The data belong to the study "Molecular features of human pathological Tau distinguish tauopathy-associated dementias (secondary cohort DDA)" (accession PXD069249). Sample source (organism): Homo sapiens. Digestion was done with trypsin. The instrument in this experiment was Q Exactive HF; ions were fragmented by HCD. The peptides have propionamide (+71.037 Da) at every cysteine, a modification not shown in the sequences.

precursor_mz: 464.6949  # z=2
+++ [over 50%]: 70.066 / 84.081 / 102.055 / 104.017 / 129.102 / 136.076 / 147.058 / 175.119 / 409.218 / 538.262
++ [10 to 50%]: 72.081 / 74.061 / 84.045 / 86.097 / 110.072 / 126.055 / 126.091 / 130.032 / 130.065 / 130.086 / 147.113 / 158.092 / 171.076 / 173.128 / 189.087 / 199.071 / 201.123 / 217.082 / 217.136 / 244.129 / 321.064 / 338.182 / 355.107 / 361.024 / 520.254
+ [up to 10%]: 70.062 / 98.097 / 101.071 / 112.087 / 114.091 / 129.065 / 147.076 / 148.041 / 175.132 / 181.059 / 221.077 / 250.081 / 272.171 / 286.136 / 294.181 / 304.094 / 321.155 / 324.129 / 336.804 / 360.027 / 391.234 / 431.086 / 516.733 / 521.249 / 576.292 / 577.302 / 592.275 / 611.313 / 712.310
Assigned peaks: y(1) 175.119; y(2) 338.182; y(3) 409.218; y(4) 538.262; y(5) 712.310; b(2) 217.082; y(1)-NH3 158.092; y(2)-NH3 321.155; y(4)-H2O 520.254; b(2)-H2O 199.071; a(1) 102.055; a(2) 189.087; imm. E-H2O 84.045; imm. R-NH3 112.087; imm. Y 136.076
Interpretation: ESCEAYR (very high, 99%)
Formula: C37H57N11O15S | Mass error: -0.4 ppm | Cleavages seen: 5 of 6 | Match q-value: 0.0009 | Protein: Contactin-associated protein 1 (CNTNAP1, P78357) | Location: 583-589 | Organism: Homo sapiens